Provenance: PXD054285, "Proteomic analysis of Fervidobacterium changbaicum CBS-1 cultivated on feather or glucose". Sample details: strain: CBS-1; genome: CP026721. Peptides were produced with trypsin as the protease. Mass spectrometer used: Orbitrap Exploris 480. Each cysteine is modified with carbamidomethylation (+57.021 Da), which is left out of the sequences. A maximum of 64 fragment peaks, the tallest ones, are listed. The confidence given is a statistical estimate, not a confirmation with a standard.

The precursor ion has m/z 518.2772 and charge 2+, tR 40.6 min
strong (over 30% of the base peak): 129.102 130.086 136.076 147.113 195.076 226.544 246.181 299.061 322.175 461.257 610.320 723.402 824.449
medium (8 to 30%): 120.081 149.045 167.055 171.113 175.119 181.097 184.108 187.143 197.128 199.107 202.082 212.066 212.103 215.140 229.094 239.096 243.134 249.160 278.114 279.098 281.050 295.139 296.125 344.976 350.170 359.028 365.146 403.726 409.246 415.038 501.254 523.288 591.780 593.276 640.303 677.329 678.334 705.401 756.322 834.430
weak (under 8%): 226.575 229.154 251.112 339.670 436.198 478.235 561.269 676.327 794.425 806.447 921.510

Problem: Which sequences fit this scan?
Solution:
* NPTLSNYVK	99%

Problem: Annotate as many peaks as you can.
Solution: 610.32 [y(5)] | 147.11 [y(1)] | 824.45 [y(7)] | 136.08 [imm Y] | 129.10 [y(1)-H2O] | 723.40 [y(6)] | 246.18 [y(2)] | 461.26 [y(8)++] | 130.09 [y(1)-NH3] | 195.08 [b(2)-NH3] | 212.10 [b(2)] | 365.15 [SNY internal] | 184.11 [a(2)] | 523.29 [y(4)] | 187.14 [TL-CO internal] | 295.14 [b(3)-H2O] | 409.25 [y(3)] | 171.11 [PT-CO internal] | 199.11 [PT internal] | 202.08 [SN internal] | 215.14 [TL internal] | 296.13 [b(3)-NH3] | 278.11 [NY internal] | 181.10 [PT-H2O internal] | 403.73 [y(7)-H2O++] | 197.13 [TL-H2O internal] | 806.45 [y(7)-H2O] | 229.15 [y(2)-NH3] | 676.33 [PTLSNY internal] | 921.51 [y(8)]

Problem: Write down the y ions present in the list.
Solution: y1, y2, y3, y4, y5, y6, y7 and y8.

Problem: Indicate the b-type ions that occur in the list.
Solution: b2.